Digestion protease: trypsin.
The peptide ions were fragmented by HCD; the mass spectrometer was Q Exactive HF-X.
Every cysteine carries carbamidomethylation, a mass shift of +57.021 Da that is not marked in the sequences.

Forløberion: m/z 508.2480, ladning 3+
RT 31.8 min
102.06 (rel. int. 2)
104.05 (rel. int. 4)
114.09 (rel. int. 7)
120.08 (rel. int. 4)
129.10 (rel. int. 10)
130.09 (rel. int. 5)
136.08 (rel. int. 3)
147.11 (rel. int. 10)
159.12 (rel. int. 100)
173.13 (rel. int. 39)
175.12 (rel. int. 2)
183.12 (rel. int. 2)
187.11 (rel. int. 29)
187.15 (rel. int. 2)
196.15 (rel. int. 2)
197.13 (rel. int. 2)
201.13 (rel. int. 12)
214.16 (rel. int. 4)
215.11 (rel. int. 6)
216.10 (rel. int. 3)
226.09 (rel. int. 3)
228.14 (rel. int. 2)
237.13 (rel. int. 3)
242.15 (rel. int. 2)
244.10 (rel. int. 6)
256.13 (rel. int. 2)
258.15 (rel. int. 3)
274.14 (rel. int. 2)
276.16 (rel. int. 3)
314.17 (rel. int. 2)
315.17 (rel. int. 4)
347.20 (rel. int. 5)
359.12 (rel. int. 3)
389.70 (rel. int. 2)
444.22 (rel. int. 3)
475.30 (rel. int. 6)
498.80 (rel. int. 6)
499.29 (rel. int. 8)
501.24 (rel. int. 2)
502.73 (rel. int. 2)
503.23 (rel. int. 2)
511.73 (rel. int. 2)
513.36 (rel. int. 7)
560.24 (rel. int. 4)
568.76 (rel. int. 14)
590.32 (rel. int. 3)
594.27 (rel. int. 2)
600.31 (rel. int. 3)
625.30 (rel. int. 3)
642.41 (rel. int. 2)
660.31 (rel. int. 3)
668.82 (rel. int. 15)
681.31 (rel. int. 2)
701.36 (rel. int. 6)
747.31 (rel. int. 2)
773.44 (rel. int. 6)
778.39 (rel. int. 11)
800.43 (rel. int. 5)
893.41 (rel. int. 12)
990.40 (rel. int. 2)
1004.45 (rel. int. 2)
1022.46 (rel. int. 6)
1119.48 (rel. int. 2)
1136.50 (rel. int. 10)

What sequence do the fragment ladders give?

The precursor has m/z 508.2480 and charge 3+, which gives a neutral mass of 1521.722 Da.

y series, reading in from the C-terminus, initial value water plus a proton (19.018):
y1 147.11: +128.09 = K
y2 276.16: +129.05 = E
y3 347.20: +71.04 = A
y4 475.30: +128.10 = K
y5 590.32: +115.02 = D
y7 778.39: +188.07 = possibly G + M, or S + T (order not shown)
y8 893.41: +115.02 = D
y9 1022.46: +129.05 = E
y10 1136.50: +114.04 = N
The last y ion falls 386.23 short of MH+, which corresponds to an unread stretch

The b-ion series, read from the N-terminus, with a start of 1.007 (one proton):
b2 187.11: +186.10 = possibly S + V (order not shown)
b3 274.14: +87.03 = S

b 274.14 plus y 1136.50 differs from the neutral mass plus two protons by 113.10 = L/I

That gives <gap 186.10>SLNED<gap 188.07>DKAEK; these steps do not settle the rest. I and L are not distinguished.

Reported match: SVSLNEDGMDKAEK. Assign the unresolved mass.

SV accounts for the 186.10 gap (calc. 186.100).
GM accounts for the 188.07 gap (calc. 188.062).
Its calculated mass is 1521.698 Da, and the precursor gives 1521.722.

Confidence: firm
Fragment assignments: [(102.06, "immonium E"), (104.05, "immonium M"), (129.10, "y1-H2O"), (130.09, "y1-NH3"), (147.11, "y1"), (159.12, "a2"), (173.13, "int. SL-CO"), (183.12, "int. SL-H2O"), (187.11, "b2"), (201.13, "int. SL"), (216.10, "int. NE-CO"), (226.09, "int. NE-H2O"), (228.14, "int. LN"), (244.10, "int. NE"), (256.13, "b3-H2O"), (258.15, "y2-H2O"), (274.14, "b3"), (276.16, "y2"), (315.17, "int. SLN"), (347.20, "y3"), (359.12, "int. NED"), (389.70, "y7(2+)"), (475.30, "y4"), (502.73, "y9-H2O(2+)"), (503.23, "y9-H2O(2+) 13C"), (511.73, "y9(2+)"), (560.24, "y10-NH3(2+)"), (568.76, "y10(2+)"), (590.32, "y5"), (625.30, "y11(2+)"), (660.31, "y12-NH3(2+)"), (668.82, "y12(2+)"), (778.39, "y7"), (893.41, "y8"), (1004.45, "y9-H2O"), (1022.46, "y9"), (1119.48, "y10-NH3"), (1136.50, "y10")]